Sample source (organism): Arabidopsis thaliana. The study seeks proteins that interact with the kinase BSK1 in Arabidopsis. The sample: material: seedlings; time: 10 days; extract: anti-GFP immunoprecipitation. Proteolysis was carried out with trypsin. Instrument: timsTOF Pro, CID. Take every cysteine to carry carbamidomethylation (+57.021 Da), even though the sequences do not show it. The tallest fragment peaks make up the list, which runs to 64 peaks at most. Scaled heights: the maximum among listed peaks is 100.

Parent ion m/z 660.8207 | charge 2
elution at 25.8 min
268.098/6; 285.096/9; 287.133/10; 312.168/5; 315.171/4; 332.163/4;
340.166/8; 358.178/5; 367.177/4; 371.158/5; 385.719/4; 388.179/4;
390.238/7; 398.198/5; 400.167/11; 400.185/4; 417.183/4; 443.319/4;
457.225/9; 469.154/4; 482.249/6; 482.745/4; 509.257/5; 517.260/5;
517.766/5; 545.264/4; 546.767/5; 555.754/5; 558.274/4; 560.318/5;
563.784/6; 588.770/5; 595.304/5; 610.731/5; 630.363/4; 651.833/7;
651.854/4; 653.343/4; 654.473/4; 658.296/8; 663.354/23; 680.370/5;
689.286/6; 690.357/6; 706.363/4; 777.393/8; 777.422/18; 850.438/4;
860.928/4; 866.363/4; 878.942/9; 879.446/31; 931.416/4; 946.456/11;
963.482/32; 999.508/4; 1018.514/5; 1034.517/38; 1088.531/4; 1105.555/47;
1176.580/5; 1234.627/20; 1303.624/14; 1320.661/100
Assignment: SGAAAWNSWDKK
P(correct): 99%
Runners-up: none
Molecular formula: C59H85N17O18 | Calculated monoisotopic mass: 1319.6258 Da | Intensity explained: 38% | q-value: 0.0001
Fragment ions: b4 = 287.133 | b5-H2O = 340.166 | b5 = 358.178 | y3 = 390.238 | y7++ = 482.249 | y8-NH3++ = 509.257 | y8++ = 517.766 | parent-H2O++ = 651.833 | b7 = 658.296 | y5 = 663.354 | y6 = 777.393 | b9 = 931.416 | y7-NH3 = 946.456 | y7 = 963.482 | y8 = 1034.517 | y9-NH3 = 1088.531 | y9 = 1105.555 | y10 = 1176.580